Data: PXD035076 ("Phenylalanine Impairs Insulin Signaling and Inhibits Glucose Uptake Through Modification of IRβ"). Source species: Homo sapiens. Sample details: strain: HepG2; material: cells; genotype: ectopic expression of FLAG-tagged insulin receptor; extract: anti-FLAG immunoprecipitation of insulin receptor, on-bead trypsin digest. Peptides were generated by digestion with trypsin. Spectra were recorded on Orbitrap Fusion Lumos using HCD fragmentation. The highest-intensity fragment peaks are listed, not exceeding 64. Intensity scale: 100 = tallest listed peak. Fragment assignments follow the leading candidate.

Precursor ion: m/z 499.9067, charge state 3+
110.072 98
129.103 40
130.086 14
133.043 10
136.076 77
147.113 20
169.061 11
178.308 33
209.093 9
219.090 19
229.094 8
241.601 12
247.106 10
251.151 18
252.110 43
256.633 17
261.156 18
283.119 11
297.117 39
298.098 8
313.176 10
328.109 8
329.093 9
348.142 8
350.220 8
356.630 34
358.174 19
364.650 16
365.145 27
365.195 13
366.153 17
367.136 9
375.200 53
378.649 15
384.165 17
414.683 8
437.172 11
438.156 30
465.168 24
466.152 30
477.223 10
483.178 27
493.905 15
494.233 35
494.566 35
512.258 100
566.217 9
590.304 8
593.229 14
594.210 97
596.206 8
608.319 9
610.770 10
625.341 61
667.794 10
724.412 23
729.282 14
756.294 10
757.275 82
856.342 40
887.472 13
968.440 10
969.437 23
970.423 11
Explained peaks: 147.113 = y1, 261.156 = y2, 375.200 = y3, 512.258 = y4, 256.633 = y4(2+), 625.341 = y5, 313.176 = y5(2+), 724.412 = y6, 887.472 = y7, 483.178 = b4, 129.103 = y1-H2O, 130.086 = y1-NH3, 358.174 = y3-NH3, 608.319 = y5-NH3, 169.061 = b2-NH3, 328.109 = b3-H2O, 329.093 = b3-NH3, 465.168 = b4-H2O, 466.152 = b4-NH3, 593.229 = b5-H2O, 594.210 = b5-NH3, 297.117 = b5-H2O(2+), 756.294 = b6-H2O, 757.275 = b6-NH3, 378.649 = b6-H2O(2+), 856.342 = b7-NH3, 968.440 = b8-H2O, 610.770 = b10-NH3(2+), 667.794 = b11-NH3(2+), 493.905 = p-H2O(3+), 494.233 = p-NH3(3+), 229.094 = int(NN), 251.151 = int(IH), 252.110 = int(HN), 298.098 = int(C[Carbamidomethyl]H), 350.220 = int(VIH), 365.195 = int(IHN), 366.153 = int(HNN), 110.072 = imm. H, 133.043 = imm. C(cam), 136.076 = imm. Y, 494.566 = p-NH3(3+)+i
Sequence: QGC[Carbamidomethyl]HQYVIHNNK
Chance of being right: 99%
Competing matches: none close
Formula: C63H96N22O19S
Precursor mass error: +2.7 ppm
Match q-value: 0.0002
Neutral mass: 1496.698 Da